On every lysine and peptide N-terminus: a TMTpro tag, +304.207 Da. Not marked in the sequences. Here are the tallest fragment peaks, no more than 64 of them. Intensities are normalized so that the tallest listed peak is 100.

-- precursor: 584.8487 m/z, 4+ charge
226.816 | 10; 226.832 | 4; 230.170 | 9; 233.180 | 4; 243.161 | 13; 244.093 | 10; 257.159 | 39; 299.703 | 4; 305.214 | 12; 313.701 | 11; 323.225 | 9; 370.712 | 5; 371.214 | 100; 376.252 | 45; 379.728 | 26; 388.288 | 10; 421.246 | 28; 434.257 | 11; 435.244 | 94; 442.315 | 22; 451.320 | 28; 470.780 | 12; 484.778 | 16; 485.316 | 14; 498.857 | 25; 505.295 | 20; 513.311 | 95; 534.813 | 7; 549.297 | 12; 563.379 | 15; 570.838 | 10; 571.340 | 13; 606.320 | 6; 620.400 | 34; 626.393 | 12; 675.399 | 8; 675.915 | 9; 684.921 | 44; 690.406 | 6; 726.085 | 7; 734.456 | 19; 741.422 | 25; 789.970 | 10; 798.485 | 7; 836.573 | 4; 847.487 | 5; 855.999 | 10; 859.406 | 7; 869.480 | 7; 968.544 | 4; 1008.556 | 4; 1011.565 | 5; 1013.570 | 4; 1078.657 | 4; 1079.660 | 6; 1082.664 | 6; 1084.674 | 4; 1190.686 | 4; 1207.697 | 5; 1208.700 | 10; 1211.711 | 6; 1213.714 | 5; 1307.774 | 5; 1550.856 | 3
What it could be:
1. AHIDQVENELKK, probability 99%
Chemical formula: C85[13C]21H177N21[15N]6O30
Mass error: -1.0 ppm
Bond coverage: 11 of 11
Source protein: Exodeoxyribonuclease III (Bd3524, Q6MHL6)
Protein positions: 68-79
Organism: Bdellovibrio bacteriovorus
Order taken from the database: none
Interpreted peaks: y1 (451.320), y2^2 (442.315), y3^2 (498.857), y4^2 (563.379), y5^2 (620.400), y6^2 (684.921), y7^2 (734.456), y8^2 (798.485), y9^2 (855.999), b1 (376.252), b2 (513.311), b2^2 (257.159), b3 (626.393), b3^2 (313.701), b4 (741.422), b4^2 (371.214), b5 (869.480), b5^2 (435.244), b6 (968.544), b6^2 (484.778), b7^2 (549.297), b8^2 (606.320), y6-H2O^2 (675.915), y8-NH3^2 (789.970), y9-NH3^2 (847.487), a2 (485.316), DQ internal (244.093), cleaved tag (305.214)

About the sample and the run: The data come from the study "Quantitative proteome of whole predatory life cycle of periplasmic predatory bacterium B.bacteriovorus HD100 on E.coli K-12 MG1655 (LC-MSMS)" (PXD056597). The sample is from Bdellovibrio bacteriovorus HD100. Conditions of this sample: strain: HD100 and K-12 MG1655; material: cell pellet; genotype: wild type; medium: Ca/HEPES buffer. For digestion, trypsin was used. The peptides were measured on Orbitrap Fusion Lumos.